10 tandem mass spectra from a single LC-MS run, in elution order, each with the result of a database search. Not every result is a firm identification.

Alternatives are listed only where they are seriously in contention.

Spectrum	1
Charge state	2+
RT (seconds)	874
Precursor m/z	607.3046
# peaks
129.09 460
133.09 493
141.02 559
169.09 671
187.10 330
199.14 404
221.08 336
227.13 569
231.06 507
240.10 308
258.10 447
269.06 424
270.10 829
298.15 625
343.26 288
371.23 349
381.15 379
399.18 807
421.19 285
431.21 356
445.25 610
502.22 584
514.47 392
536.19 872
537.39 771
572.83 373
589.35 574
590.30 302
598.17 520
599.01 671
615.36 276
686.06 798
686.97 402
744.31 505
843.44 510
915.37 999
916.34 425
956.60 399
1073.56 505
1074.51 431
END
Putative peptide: QQ[Deamidated]LVETHMAR
Estimated confidence: very likely
Runners-up: Q[Deamidated]QLVETHMAR - long shot
Mods: deamidation on Q2
Error: +2.1 ppm
Intensity explained: 20%
Organism: Homo sapiens
Order not shown by the fragments: Q1-Q2, H7-R10
Explained peaks for the first candidate: b2-H2O+ (240.10), b2+ (258.10), a3+ (343.26), b3+ (371.23), y4+ (514.47), precursor-H2O++ (598.17), y5+ (615.36), y6+ (744.31), y7+ (843.44), y8+ (956.60)

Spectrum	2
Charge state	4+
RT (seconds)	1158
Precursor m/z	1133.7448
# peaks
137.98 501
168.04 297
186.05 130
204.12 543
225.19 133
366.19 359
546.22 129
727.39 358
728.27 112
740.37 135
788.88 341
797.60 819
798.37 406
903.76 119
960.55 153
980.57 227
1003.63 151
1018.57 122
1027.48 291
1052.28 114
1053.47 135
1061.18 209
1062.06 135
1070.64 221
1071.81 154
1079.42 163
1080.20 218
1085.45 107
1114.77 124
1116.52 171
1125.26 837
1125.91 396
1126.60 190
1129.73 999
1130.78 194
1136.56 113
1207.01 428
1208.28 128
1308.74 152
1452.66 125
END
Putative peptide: HSQGLRDQ[Deamidated]GNQEQDPNISNGEEEEEKEPGEVGTHNDNQER selected as M+1
Estimated confidence: long shot
Runners-up: HSQGLRDQGNQEQDPNISN[Deamidated]GEEEEEKEPGEVGTHNDNQER selected as M+1 - long shot
Explained peaks for the first candidate: b2+ (225.19), y4+ (546.22), b13++ (740.37), b14++ (797.60), b9+ (980.57), b18++ (1003.63), b27+++ (1027.48), y9-NH3+ (1053.47), y9+ (1070.64), y9+ M+1 (1071.81), b20-H2O++ (1080.20), y21++ (1207.01), y13+ (1452.66)

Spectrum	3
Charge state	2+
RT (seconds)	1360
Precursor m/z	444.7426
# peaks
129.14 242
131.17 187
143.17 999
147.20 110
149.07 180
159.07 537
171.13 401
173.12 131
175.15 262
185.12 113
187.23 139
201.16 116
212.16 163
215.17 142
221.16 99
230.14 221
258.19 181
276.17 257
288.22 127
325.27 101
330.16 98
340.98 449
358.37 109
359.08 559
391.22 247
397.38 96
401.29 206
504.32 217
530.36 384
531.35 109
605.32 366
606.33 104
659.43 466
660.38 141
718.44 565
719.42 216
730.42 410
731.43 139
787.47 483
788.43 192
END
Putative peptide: TGAQ[Deamidated]ELLR
Estimated confidence: very likely
Mods: deamidation on Q4
Error: -0.7 ppm
Intensity explained: 46%
Organism: Homo sapiens
Order not shown by the fragments: none
Explained peaks: a2+ (131.17), b2+ (159.07), y1+ (175.15), b3-H2O+ (212.16), b3+ (230.14), y2+ (288.22), y5++ (330.16), b4+ (359.08), y3+ (401.29), y4+ (530.36), y4+ M+1 (531.35), y5+ (659.43), y5+ M+1 (660.38), y6+ (730.42), y6+ M+1 (731.43), y7+ (787.47), y7+ M+1 (788.43)

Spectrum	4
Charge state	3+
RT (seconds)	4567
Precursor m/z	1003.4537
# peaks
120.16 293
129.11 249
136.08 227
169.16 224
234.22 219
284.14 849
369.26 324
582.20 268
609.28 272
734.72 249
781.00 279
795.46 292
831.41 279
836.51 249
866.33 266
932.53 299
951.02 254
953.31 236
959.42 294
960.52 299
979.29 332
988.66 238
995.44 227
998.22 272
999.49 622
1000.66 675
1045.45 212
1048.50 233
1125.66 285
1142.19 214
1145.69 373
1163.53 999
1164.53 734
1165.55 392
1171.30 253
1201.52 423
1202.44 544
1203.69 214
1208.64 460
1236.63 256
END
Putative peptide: no confident match

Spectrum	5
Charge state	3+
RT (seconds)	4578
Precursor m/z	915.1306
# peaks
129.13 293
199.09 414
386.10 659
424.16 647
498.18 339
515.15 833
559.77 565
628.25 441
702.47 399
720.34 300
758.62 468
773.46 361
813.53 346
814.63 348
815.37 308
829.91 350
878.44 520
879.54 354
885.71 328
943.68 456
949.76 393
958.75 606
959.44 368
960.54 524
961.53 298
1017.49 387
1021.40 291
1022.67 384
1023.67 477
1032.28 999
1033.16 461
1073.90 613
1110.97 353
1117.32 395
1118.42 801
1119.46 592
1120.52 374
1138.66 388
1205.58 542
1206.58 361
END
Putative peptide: no peptide assigned

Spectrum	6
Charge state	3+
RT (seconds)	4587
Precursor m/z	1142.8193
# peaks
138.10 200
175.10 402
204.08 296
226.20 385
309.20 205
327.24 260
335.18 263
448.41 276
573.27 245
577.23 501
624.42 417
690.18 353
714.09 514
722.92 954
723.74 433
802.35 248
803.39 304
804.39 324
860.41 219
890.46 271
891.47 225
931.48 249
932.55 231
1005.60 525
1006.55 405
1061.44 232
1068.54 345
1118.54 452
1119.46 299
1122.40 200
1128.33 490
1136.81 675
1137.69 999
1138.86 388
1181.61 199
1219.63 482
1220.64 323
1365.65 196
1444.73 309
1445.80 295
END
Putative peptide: EAEGTEEGGEEEDDEEMDPQTIDSLIELSTK selected as M+1
Estimated confidence: very likely
Mods: none
Intensity explained: 52%
Organism: Homo sapiens
Order not shown by the fragments: E1-E6, E7-G9, D13-D18, P19-Q20, S29-K31
Explained peaks: b6++ (309.20), y3+ (335.18), y4+ (448.41), y5+ (577.23), b12++ (624.42), y6+ (690.18), y13++ (722.92), y7+ (803.39), b9+ (860.41), y8+ (890.46), y9+ (1005.60), y9+ M+1 (1006.55), y10+ (1118.54), y10+ M+1 (1119.46), precursor-H2O+++ (1136.81), y11+ (1219.63), y11+ M+1 (1220.64), y13+ (1444.73), y13+ M+1 (1445.80)

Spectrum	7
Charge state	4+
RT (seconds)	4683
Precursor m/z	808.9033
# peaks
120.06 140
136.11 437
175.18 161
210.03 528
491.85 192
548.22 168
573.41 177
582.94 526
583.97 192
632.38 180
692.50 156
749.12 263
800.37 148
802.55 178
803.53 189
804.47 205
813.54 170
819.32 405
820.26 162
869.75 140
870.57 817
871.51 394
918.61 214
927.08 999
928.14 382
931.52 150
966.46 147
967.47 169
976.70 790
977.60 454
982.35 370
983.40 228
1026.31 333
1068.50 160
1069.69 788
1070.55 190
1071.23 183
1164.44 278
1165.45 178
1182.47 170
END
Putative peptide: no peptide assigned

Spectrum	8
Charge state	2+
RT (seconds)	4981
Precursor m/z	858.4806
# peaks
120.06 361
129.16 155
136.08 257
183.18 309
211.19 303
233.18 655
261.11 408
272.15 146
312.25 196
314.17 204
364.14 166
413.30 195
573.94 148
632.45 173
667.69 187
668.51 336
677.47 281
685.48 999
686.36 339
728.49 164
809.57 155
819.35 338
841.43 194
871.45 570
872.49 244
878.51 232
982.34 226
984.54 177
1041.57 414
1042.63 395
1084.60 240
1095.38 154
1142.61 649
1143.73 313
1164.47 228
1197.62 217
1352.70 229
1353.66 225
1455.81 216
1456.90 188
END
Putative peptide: FICPLTGLWPINTLK
Estimated confidence: near certain
Mods: none
Error: -0.8 ppm
Intensity explained: 53%
Organism: Homo sapiens
Order not shown by the fragments: F1-I2, P4-L5, P10-K15
Explained peaks: y1-H2O+ (129.16), a2+ (233.18), b2+ (261.11), b3+ (364.14), y6+ (685.48), y6+ M+1 (686.36), y13++ (728.49), y7+ (871.45), y7+ M+1 (872.49), y8+ (984.54), y9+ (1041.57), y10+ (1142.61), y10+ M+1 (1143.73), y12+ (1352.70), y12+ M+1 (1353.66), y13+ (1455.81), y13+ M+1 (1456.90)

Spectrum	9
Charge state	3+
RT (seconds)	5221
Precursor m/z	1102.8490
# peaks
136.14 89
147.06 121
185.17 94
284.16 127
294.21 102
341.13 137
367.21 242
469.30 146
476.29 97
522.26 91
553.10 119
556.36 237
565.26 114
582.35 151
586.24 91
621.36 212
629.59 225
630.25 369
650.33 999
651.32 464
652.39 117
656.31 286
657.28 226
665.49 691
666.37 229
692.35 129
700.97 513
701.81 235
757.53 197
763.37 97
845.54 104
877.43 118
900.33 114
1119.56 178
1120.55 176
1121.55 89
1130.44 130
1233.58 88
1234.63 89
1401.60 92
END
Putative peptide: QPNCDDPETEEAALVAIDYINQNLPWGYK
Estimated confidence: very likely
Mods: none
Error: +2.0 ppm
Intensity explained: 47%
Organism: Homo sapiens
Order not shown by the fragments: Q1-E10, E11-A12, V15-I20, N21-Q22, P25-W26, G27-Y28
Explained peaks: immonium Y (136.14), y1+ (147.06), y3+ (367.21), b10++ (565.26), y5+ (650.33), y5+ M+1 (651.32), b12++ (665.49), b13++ (700.97), b14++ (757.53), y6+ (763.37), y7+ (877.43), y9+ (1119.56)

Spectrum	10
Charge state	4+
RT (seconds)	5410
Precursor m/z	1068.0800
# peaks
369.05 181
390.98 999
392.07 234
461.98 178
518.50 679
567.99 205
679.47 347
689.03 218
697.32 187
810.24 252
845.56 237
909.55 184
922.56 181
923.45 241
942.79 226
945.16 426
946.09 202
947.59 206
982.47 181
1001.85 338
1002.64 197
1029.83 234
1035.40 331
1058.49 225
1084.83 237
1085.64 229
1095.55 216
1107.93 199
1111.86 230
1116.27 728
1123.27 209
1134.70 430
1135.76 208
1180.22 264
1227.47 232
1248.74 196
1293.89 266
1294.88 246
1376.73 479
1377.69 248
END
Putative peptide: TIHLTMPQLVLQGSYDLQDLLAQAELPAILHTELNLQK selected as M+1
Estimated confidence: likely
Explained peaks: b8++ (461.98), b9++ (518.50), b10++ (567.99), b6-H2O+ or b12-H2O++ (679.47), b6+ (697.32), y14++ (810.24), y7+ (845.56), y16++ (909.55), b8+ (922.56), y17++ (945.16), y8+ (982.47), y18++ (1001.85), b9+ (1035.40), y19++ (1058.49), y9+ (1095.55), b10+ (1134.70), b10+ M+1 (1135.76), y23++ (1293.89), y12+ (1376.73), y12+ M+1 (1377.69)

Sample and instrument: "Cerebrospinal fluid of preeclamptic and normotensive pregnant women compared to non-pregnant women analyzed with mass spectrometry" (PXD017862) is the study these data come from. Species: Homo sapiens. The sample: material: cerebrospinal fluid. Protease: trypsin. Peptides were fragmented with HCD and the spectra were recorded on Orbitrap Fusion Lumos. Fragment masses are of low resolution, good to about 0.5 m/z.